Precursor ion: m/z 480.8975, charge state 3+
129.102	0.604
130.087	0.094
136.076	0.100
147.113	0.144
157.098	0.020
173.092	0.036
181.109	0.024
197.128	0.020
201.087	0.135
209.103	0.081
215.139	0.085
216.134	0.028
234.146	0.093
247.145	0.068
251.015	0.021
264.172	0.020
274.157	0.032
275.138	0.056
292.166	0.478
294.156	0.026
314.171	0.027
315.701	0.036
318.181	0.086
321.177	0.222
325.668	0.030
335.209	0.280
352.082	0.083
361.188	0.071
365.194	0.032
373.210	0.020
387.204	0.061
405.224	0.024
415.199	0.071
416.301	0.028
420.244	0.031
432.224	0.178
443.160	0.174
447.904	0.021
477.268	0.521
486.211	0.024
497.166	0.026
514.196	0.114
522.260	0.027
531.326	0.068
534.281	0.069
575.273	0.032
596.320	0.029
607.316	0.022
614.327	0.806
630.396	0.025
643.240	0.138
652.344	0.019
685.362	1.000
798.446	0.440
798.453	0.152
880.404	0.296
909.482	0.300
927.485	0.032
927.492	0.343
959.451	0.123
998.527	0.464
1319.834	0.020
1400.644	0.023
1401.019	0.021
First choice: KYC(+47.98)AEIAHGVSSK (high)
PTMs: trioxidation on C3
Molecular formula: C60H97N17O22S
Theoretical neutral mass: 1439.6715 Da
Precursor error: -0.6 ppm
Backbone bonds with an ion: 11 of 12
Precursor neutral mass: 1439.671 Da
Matched peaks:
129.102	0.604 y1-H2O
130.087	0.094 y1-NH3
136.076	0.100 imm. Y
147.113	0.144 y1
157.098	0.020 internal-GV
173.092	0.036 internal-AE-CO
181.109	0.024 internal-AH-CO
197.128	0.020 unassigned
201.087	0.135 internal-AE
209.103	0.081 internal-AH
215.139	0.085 unassigned
216.134	0.028 y2-H2O
234.146	0.093 y2
247.145	0.068 unassigned
251.015	0.021 unassigned
264.172	0.020 a2
274.157	0.032 b2-H2O
275.138	0.056 b2-NH3
292.166	0.478 b2
294.156	0.026 internal-HGV
314.171	0.027 internal-AEI
315.701	0.036 unassigned
318.181	0.086 unassigned
321.177	0.222 y3
325.668	0.030 unassigned
335.209	0.280 unassigned
352.082	0.083 internal-C(+47.98)AE
361.188	0.071 unassigned
365.194	0.032 internal-AHGV
373.210	0.020 unassigned
387.204	0.061 unassigned
405.224	0.024 unassigned
415.199	0.071 unassigned
416.301	0.028 unassigned
420.244	0.031 y4
432.224	0.178 unassigned
443.160	0.174 b3
447.904	0.021 unassigned
477.268	0.521 y5
486.211	0.024 unassigned
497.166	0.026 b4-NH3
514.196	0.114 b4
522.260	0.027 unassigned
531.326	0.068 unassigned
534.281	0.069 unassigned
575.273	0.032 unassigned
596.320	0.029 y6-H2O
607.316	0.022 unassigned
614.327	0.806 y6
630.396	0.025 unassigned
643.240	0.138 b5
652.344	0.019 unassigned
685.362	1.000 y7
798.446	0.440 y8
798.453	0.152 unassigned
880.404	0.296 unassigned
909.482	0.300 y9-H2O
927.485	0.032 unassigned
927.492	0.343 y9
959.451	0.123 unassigned
998.527	0.464 y10
1319.834	0.020 unassigned
1400.644	0.023 unassigned
1401.019	0.021 unassigned

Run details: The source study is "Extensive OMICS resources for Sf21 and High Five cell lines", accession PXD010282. The study covers Spodoptera frugiperda and Trichoplusia ni. Recorded for this sample: strain: High Five; material: cells; extract: tryptic peptides, high pH reversed-phase prefractionated; method: MaxQuant Andromeda peak list, HCD FTMS. enzyme=trypsin. Fragment m/z values are singly charged equivalents where a charge could be assigned, and as recorded otherwise.